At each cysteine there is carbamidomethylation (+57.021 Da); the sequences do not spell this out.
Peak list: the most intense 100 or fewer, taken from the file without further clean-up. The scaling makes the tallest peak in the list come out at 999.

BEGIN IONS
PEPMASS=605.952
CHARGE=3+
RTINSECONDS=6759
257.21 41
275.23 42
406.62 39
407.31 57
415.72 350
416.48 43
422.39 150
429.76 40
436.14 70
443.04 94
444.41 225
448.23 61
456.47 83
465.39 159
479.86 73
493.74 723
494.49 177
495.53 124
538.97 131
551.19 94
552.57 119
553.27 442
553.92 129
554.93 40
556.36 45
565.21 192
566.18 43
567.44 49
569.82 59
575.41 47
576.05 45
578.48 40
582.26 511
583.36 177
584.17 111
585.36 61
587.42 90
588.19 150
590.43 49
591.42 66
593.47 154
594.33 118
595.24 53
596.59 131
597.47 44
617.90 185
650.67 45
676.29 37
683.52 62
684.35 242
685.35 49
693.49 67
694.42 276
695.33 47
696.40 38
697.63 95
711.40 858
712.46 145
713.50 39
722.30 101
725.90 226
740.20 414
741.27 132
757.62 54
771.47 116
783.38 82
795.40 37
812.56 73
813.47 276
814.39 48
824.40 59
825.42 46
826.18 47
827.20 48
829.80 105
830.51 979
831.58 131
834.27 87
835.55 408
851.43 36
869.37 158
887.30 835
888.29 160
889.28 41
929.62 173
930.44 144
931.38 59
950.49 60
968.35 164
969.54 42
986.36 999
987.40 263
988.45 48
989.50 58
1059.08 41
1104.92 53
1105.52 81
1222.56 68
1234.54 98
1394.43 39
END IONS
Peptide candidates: {"CSTVYEFVLECFQK(+6)": "75%"}
Measured neutral mass: 1814.834 Da
Fragment annotation:
415.72  y6++
444.41  b7++
448.23  b4
465.39  y7++
493.74  b8++
538.97  y8++
588.19  y4
722.30  b6-H2O
740.20  b6
741.27  b6 isotope
830.51  y6
831.58  y6 isotope
887.30  b7
888.29  b7 isotope
968.35  b8-H2O
969.54  b8-H2O isotope
986.36  b8
987.40  b8 isotope

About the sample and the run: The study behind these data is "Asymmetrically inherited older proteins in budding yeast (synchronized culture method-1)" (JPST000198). The biological material was derived from Saccharomyces cerevisiae. Sample conditions: material: mother cells; treatment: alpha-factor synchronization; time: one cell cycle after G1 release; fraction: fraction 5. The proteins were cleaved with trypsin. MS/MS acquired on LTQ Orbitrap. Expect fragment mass errors of up to 0.5 m/z.